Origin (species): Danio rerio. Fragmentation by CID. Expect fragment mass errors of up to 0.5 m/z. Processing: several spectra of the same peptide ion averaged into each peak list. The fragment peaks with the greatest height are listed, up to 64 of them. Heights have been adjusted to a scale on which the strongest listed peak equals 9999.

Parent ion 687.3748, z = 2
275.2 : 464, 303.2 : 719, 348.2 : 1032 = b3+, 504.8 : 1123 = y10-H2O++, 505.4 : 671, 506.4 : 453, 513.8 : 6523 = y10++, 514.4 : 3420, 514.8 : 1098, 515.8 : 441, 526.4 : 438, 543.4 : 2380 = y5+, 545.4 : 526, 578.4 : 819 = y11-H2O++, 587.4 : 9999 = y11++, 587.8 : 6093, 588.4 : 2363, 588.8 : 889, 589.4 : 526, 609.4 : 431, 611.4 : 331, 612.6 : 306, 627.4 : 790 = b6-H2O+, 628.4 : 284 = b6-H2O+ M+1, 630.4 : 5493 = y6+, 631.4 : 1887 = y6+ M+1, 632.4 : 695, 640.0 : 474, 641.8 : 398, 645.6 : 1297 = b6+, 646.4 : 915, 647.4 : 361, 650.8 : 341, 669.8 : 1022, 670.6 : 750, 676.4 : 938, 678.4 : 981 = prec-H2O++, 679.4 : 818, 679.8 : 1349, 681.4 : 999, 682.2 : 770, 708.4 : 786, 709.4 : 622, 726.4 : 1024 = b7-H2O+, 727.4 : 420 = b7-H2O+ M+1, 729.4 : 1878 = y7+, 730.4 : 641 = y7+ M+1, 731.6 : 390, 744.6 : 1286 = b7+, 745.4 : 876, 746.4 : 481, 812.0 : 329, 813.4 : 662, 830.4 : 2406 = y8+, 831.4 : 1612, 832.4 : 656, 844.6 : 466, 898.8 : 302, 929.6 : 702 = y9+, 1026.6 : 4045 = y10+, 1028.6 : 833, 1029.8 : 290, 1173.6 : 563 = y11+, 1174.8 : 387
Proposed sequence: SIFPVTVSPAAER (very high)
PTMs: none
Chemical formula: C62H100N16O19
Cleavages seen: 7 of 12
Residues the ladder does not order: S1-I2, P9-R13